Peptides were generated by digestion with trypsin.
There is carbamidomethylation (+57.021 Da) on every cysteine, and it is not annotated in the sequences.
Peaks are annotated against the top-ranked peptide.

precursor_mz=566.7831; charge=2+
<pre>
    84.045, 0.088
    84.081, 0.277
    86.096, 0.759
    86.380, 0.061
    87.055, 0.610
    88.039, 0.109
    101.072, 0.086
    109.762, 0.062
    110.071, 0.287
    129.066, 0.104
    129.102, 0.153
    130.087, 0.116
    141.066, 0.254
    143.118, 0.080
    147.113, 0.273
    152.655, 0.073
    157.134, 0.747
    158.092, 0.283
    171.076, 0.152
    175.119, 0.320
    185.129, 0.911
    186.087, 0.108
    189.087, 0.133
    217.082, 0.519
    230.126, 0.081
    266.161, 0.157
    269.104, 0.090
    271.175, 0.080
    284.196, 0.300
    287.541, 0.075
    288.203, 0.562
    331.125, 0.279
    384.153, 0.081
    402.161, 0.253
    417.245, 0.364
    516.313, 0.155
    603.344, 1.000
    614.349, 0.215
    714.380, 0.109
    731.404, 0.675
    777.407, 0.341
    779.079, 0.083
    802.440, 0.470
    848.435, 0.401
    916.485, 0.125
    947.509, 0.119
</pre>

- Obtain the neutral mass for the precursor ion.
  M = (m/z − 1.00728) × 2 = 1131.552 Da.

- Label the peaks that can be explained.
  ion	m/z
y1	175.119
y2	288.203
y3	417.245
y4	516.313
y5	603.344
y6	731.404
y7	802.440
y8	916.485
b2	217.082
b3	331.125
b4	402.161
y1-NH3	158.092
y2-NH3	271.175
y6-NH3	714.380
b4-H2O	384.153
a2	189.087
NA internal	186.087
E-H2O immonium	84.045
L/I immonium	86.096
N immonium	87.055
D immonium	88.039
Q immonium	101.072

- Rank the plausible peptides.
  TDNAQSVEIR - 99%

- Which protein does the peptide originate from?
  ATP F0F1 synthase subunit B (F7218_06280, A0A1Q2QKE5, Helicobacter pylori), residues 52 to 61; it is shared, with other genes numbering 3.